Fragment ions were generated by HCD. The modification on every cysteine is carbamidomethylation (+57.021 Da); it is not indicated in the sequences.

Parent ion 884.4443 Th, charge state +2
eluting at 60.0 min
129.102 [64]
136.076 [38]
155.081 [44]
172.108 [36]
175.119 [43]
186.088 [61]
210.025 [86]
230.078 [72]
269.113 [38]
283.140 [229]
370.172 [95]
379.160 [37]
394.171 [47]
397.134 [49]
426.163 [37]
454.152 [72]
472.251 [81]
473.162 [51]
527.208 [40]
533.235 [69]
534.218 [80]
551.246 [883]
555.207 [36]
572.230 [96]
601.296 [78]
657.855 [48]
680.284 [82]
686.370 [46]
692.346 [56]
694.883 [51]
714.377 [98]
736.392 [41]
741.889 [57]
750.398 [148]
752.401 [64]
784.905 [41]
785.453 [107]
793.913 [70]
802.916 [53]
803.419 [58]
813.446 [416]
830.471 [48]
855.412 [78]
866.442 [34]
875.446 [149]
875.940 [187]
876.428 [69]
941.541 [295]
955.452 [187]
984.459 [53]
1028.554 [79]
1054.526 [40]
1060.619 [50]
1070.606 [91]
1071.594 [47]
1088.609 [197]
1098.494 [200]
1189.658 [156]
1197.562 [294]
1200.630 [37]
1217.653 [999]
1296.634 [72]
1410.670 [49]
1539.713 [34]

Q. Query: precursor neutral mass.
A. The expression (m/z − 1.00728) × 2 evaluates to 1766.874 Da.

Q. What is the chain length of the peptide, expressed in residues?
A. The peptide is 15 residues long.

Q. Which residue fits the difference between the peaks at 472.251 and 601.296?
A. The residue matching the gap of 129.045 is glutamate (E), residue mass 129.043.

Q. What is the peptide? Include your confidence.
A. LSRDELVKFEPGQSY
Conf.: 90%

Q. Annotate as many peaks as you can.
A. 136.076: imm. Y | 155.081: int. PG | 186.088: int. GQ | 269.113: y2 | 283.140: int. PGQ | 370.172: int. PGQS | 379.160: y3-H2O | 472.251: b4 | 533.235: y5-H2O | 534.218: y5-NH3 | 551.246: y5 | 601.296: b5 | 657.855: b11++ | 680.284: y6 | 686.370: b12++ | 714.377: b6 | 741.889: b13-NH3++ | 750.398: b13++ | 784.905: b14-H2O++ | 785.453: a7 | 793.913: b14++ | 813.446: b7 | 875.446: parent-H2O++ | 875.940: parent-NH3++ | 941.541: b8 | 955.452: y8 | 1054.526: y9 | 1060.619: a9 | 1070.606: b9-H2O | 1088.609: b9 | 1189.658: a10 | 1200.630: b10-NH3 | 1217.653: b10

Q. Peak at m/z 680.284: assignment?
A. The peak at m/z 680.284 comes from y6, that is, the last 6 residues (EPGQSY), charge 1+.